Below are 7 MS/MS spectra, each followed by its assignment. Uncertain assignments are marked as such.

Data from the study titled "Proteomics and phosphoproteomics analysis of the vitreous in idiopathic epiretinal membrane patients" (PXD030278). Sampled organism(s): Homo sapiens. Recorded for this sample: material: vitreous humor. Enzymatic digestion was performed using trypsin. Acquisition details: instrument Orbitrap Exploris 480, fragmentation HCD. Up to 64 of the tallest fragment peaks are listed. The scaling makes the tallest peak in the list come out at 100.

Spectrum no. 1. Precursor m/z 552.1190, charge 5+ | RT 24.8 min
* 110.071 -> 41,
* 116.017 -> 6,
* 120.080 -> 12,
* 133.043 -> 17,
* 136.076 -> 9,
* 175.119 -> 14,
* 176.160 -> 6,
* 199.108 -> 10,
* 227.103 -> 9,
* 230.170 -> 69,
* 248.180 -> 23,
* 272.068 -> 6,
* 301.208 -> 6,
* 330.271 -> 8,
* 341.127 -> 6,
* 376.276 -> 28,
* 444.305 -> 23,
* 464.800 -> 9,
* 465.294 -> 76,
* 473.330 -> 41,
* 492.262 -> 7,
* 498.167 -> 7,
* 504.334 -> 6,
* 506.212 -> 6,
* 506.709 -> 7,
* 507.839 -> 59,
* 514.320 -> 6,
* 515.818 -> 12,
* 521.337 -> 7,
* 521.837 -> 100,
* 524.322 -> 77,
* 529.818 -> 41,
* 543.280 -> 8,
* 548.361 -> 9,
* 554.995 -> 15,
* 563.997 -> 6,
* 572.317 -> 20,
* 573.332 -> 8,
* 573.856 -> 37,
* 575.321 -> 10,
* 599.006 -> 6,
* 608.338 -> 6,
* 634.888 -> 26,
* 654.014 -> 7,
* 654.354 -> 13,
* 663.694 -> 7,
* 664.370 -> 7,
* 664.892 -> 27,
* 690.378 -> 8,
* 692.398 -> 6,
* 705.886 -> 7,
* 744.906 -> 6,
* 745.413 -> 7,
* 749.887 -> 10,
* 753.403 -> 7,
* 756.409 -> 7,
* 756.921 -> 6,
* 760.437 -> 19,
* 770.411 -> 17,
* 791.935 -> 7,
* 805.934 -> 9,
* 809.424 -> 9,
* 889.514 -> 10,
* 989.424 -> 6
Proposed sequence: [+229.1629]-AVGDK[+229.1629]LPEC[+57.0215]E[-18.0106]AVC[+57.0215]GK[+229.1629]PK[+229.1629]
Estimated probability: 0.90
Alternative assignments: n/a
Mass error: +1.8 ppm
Cleavages seen: 12 of 16
Peaks accounted for:
b6++ 521.837
y5++ 524.322
b5++ 465.294
intact tag 230.170
y2 473.330
y6++ 573.856
y1 376.276
y8++ 664.892
b8++ 634.888
y4++ 444.305
b10++ 770.411
C(cam) immonium 133.043
internal C[+57.0215]GK[+229.1629] 575.321
internal PE-CO 199.108
internal PE 227.103
y10++ 809.424
b11++ 805.934
y9++ iso1 745.413
internal PEC[+57.0215]E[-18.0106] 498.167
y9++ 744.906
b1 301.208
internal C[+57.0215]E[-18.0106] 272.068

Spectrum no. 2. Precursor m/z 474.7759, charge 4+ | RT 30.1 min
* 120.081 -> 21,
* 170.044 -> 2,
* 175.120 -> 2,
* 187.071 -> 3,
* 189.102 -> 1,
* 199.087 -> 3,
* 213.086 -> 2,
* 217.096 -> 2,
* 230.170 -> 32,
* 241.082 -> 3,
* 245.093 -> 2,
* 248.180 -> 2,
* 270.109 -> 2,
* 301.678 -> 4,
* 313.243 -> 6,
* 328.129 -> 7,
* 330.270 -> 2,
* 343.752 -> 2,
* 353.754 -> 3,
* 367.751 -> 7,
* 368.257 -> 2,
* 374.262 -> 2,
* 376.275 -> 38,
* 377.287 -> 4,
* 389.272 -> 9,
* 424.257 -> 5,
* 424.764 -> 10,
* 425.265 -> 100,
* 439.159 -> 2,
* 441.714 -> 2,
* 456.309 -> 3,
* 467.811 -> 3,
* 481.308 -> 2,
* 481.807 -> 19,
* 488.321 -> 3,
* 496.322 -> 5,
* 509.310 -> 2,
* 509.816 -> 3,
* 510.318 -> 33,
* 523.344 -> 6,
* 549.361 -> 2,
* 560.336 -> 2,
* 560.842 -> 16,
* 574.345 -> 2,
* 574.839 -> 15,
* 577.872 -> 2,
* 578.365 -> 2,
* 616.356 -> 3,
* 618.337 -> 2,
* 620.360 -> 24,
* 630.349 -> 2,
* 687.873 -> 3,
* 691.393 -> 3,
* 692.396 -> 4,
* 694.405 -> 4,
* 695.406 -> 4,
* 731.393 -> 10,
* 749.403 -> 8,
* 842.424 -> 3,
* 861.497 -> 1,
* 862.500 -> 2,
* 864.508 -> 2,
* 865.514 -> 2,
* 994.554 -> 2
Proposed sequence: [+229.1629]-FK[+229.1629]DLGEE[-18.0106]NFK[+229.1629]
Estimated probability: 0.80
Alternative assignments: [+229.1629]-FK[+229.1629]DLGE[-18.0106]ENFK[+229.1629] (confidence 0.10)
Peaks accounted for, taking the likeliest candidate:
b3++ 425.265
y1 376.275
b5++ 510.318
intact tag 230.170
y3-NH3 620.360
F immonium 120.081
b4++ 481.807
b6++ 574.839
y4-NH3 731.393
b2++ 367.751
y2 523.344
internal GE 187.071
internal EE[-18.0106] 241.082
b7++ 630.349
internal EE[-18.0106]-CO 213.086

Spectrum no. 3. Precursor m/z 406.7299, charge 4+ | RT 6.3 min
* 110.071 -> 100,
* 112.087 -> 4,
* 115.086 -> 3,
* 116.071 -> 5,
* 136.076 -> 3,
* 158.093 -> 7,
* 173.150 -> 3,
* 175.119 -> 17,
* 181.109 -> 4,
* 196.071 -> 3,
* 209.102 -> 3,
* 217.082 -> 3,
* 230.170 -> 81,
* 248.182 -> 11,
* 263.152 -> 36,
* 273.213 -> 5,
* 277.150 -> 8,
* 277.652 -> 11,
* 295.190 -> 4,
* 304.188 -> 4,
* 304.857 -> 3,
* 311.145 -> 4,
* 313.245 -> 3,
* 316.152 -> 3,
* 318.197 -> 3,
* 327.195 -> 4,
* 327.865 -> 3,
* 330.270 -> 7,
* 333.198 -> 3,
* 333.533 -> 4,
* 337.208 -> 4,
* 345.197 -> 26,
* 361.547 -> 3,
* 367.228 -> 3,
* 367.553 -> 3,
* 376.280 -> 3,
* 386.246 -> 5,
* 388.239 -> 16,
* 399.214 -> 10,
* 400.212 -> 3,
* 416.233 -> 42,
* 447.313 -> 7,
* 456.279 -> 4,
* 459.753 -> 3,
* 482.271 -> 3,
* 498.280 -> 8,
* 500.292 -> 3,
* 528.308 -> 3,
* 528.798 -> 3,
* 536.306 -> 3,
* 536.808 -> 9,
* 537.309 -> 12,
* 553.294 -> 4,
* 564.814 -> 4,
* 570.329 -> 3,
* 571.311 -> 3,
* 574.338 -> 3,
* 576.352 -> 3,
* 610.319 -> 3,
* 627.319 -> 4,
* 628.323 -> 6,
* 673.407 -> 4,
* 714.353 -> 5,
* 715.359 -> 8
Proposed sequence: [+229.1629]-DAHK[+229.1629]SEVAH[+15.9949]R
Estimated probability: 0.75
Alternative assignments: n/a
Peaks accounted for:
H immonium 110.071
intact tag 230.170
b2 416.233
b1 345.197
y1 175.119
a2 388.239
y3 399.214
b3++ 277.150
y4 498.280
y1-NH3 158.093
y6 714.353
internal K[+229.1629]SEV 673.407
R-NH3 immonium 112.087
b4+++ 304.188
b5+++ iso1 333.533
internal AH-CO 181.109
y5 627.319
y2-NH3 311.145
b3 553.294
internal K[+229.1629]SE 574.338
b5+++ 333.198
internal SE 217.082
internal SEV 316.152
internal AH 209.102
y7++ 536.306

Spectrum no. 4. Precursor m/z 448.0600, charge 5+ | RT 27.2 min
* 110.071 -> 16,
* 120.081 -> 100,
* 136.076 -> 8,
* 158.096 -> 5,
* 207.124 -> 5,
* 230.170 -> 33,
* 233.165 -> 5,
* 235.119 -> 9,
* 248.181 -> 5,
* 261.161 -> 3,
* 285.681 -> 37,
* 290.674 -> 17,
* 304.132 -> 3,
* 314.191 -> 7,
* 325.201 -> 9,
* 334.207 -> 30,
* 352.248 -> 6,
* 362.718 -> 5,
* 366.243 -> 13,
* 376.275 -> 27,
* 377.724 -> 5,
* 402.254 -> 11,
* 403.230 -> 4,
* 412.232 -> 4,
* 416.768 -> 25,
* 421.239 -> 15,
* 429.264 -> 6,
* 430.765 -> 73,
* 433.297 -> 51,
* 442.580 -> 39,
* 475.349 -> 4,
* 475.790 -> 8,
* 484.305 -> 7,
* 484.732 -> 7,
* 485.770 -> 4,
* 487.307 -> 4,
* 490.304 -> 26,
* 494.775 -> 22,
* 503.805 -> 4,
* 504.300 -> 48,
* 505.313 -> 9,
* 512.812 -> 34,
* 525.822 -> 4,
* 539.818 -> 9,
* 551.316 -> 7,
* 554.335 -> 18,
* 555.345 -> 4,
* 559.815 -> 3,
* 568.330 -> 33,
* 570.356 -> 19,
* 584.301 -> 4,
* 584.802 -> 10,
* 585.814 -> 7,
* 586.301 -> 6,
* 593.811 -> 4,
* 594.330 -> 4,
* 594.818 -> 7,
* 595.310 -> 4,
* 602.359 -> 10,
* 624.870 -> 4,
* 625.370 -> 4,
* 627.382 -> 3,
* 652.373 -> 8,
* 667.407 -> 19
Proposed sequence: [+229.1629]-SK[+229.1629]E[+57.0215]FQLFSSPHGK[+229.1629]
Estimated probability: 0.65
Alternative assignments: n/a
Peaks accounted for:
F immonium 120.081
b3++ 430.765
y2 433.297
b4++ 504.300
y3++ 285.681
intact tag 230.170
b5++ 568.330
y4++ 334.207
y1 376.275
y7++ 494.775
y3 570.356
y4 667.407
H immonium 110.071
y6++ 421.239
internal PH 235.119
y8++ 551.316
internal PH-CO 207.124
internal LF-CO 233.165
y5++ 377.724
b6++ iso1 625.370
b6++ 624.870
y6-H2O++ 412.232
y7-H2O++ 485.770
internal LF 261.161
b5-NH3++ 559.815

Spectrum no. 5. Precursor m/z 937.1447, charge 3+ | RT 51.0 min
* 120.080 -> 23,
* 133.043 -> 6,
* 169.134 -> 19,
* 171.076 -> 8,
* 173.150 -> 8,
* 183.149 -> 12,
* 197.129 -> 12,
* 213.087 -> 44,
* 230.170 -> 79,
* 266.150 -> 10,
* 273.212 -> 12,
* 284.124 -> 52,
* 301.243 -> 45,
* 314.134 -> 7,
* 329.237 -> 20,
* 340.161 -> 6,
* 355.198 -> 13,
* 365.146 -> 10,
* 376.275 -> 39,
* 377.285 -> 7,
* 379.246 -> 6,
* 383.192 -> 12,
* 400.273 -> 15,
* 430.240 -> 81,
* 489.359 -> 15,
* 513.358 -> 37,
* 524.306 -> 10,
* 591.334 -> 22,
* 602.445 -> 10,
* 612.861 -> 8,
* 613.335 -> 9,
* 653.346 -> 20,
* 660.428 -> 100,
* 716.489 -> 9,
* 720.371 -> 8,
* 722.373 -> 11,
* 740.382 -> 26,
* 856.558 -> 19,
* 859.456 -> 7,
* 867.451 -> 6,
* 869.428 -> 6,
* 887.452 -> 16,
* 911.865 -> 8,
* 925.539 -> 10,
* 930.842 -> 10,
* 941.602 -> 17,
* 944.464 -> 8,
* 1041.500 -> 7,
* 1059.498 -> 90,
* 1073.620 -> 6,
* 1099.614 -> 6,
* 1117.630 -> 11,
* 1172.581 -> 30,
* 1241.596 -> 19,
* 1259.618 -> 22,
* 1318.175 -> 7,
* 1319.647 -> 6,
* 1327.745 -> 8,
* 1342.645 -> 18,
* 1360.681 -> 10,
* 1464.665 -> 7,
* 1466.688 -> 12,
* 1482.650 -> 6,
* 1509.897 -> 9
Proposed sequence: [+229.1629]-GLLFPVC[+57.0215]TPLP[+15.9949]VEGELC[+57.0215]HDPASR
Estimated probability: 0.25
Alternative assignments: [+229.1629]-GLLFPVC[+57.0215]TPLPVEGELC[+57.0215]H[+15.9949]DPASR (confidence 0.10)
Peaks accounted for, taking the likeliest candidate:
b4 660.428
y4 430.240
intact tag 230.170
internal DPA 284.124
b3 513.358
F immonium 120.080
b6 856.558
b2 400.273
b8 1117.630
b10 1327.745
y13-H2O 1464.665
b22++ 1318.175
y13 1482.650
C(cam) immonium 133.043
b8-H2O 1099.614

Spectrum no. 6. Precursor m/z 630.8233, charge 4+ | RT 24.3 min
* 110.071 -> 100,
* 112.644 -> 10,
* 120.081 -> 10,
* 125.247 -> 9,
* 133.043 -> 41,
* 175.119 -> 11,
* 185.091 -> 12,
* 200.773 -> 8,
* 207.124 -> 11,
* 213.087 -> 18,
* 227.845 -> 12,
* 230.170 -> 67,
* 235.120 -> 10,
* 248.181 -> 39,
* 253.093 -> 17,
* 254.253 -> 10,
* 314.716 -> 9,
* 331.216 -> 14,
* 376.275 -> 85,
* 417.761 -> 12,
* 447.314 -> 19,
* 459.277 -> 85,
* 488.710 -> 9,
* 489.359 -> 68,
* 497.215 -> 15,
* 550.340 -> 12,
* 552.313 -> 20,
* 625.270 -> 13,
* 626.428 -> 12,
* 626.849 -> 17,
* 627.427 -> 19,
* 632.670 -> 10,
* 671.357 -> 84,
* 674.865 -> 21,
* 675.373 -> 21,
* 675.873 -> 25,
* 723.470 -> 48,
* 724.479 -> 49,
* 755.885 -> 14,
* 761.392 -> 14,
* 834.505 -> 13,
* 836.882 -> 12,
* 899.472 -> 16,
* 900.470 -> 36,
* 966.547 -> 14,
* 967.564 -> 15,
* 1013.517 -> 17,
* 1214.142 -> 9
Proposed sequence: [+229.1629]-TQPN[+0.9840]LDNC[+57.0215]PFHDQPHLK[+229.1629]
Estimated probability: 0.95
Alternative assignments: n/a
Mass error: +0.3 ppm
Cleavages seen: 11 of 16
Peaks accounted for:
H immonium 110.071
y1 376.275
b2 459.277
b4 671.357
y2 489.359
intact tag 230.170
y4 723.470
C(cam) immonium 133.043
y7++ 552.313
internal PN[+0.9840] 213.087
internal HD 253.093
b7 1013.517
b6 899.472
internal PFHD 497.215
b1 331.216
y6 966.547
internal PFHDQ 625.270
y5-NH3 834.505
y5-NH3++ 417.761
internal PN[+0.9840]-CO 185.091
y3 626.428
internal PH-CO 207.124
internal PH 235.120
F immonium 120.081

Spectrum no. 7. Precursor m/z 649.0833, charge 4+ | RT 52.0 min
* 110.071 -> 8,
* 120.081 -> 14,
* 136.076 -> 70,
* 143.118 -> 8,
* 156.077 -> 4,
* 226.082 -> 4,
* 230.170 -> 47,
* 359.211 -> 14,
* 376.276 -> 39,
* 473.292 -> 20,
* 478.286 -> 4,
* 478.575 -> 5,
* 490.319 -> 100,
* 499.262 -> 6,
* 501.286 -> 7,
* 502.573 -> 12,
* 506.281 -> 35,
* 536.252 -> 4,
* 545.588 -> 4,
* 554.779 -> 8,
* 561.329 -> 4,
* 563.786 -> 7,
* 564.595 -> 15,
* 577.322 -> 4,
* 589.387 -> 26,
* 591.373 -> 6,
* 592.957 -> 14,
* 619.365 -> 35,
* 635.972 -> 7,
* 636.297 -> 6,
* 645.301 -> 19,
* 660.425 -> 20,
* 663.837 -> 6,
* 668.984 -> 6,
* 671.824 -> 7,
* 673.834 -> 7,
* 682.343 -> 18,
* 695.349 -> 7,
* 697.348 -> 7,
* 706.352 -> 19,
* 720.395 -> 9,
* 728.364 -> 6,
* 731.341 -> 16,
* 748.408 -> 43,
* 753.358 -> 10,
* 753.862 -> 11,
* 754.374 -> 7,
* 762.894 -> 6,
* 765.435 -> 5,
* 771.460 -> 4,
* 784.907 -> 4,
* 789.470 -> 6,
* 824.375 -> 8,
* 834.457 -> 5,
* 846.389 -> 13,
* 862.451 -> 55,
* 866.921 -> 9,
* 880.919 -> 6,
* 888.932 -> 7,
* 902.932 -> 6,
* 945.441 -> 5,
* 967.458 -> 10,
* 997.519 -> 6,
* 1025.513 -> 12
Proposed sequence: unassigned